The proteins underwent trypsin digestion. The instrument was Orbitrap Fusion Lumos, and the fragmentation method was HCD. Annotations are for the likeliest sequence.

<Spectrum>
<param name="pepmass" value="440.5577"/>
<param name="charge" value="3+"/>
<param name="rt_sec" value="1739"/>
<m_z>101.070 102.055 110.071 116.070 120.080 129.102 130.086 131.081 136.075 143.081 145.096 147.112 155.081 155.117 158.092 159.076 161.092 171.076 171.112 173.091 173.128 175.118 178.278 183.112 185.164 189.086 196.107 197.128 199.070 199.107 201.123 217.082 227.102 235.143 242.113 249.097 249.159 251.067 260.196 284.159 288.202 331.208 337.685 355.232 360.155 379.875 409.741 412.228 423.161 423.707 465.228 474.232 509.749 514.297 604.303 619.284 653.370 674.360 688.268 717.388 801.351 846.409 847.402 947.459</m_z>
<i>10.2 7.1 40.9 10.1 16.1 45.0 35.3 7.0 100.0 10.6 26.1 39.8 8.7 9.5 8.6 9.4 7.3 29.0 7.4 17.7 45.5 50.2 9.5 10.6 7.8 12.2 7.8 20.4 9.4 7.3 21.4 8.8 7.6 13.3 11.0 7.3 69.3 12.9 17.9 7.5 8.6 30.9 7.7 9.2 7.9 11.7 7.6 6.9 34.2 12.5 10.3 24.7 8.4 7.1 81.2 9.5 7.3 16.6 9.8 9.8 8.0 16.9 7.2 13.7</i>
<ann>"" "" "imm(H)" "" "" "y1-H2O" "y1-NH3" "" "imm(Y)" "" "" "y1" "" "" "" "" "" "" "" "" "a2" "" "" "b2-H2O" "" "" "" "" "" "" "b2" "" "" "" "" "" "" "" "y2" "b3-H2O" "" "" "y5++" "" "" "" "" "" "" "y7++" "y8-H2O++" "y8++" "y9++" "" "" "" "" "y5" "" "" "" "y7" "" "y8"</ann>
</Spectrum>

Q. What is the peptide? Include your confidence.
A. LSTATGDHNYIK - 99%